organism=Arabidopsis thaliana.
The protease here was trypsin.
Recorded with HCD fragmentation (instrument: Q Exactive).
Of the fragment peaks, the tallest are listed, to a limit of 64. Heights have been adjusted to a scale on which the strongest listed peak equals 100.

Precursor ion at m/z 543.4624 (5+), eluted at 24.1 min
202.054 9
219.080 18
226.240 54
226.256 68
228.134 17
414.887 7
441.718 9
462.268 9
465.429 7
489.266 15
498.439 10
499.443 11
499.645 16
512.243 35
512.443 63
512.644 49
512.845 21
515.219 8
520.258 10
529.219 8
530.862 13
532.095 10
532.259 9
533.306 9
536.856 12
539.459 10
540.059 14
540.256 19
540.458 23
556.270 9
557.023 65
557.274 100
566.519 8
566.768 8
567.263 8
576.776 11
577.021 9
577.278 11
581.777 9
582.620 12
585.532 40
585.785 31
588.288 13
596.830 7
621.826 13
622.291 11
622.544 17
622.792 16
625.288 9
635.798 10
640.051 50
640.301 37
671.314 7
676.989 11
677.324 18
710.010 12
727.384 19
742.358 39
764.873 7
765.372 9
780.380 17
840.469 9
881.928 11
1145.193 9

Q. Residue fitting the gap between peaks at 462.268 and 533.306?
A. Observed 71.038, residue mass 71.037, matched to alanine (A).

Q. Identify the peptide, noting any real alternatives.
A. GVAM(ox)NPVEHPHGGGN(deam)HQHIGHASTVR
Match probability: 90%
Could also be: nothing close

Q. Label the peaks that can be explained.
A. b3 = 228.134; y11+++ = 414.887; y4 = 462.268; y9++ = 489.266; y24^5 = 512.243; y24^5 isotope = 512.443; y24^5 2nd isotope = 512.644; y24^5 3rd isotope = 512.845; y5 = 533.306; precursor-NH3^5 = 540.059; precursor-NH3^5 isotope = 540.256; precursor-NH3^5 2nd isotope = 540.458; y17+++ = 588.288; y11++ = 621.826; y19+++ = 676.989; y19+++ isotope = 677.324; y20+++ = 710.010; y7 = 727.384; y21+++ = 742.358; y15++ = 764.873; y15++ isotope = 765.372; y22+++ = 780.380; y8 = 840.469; y17++ = 881.928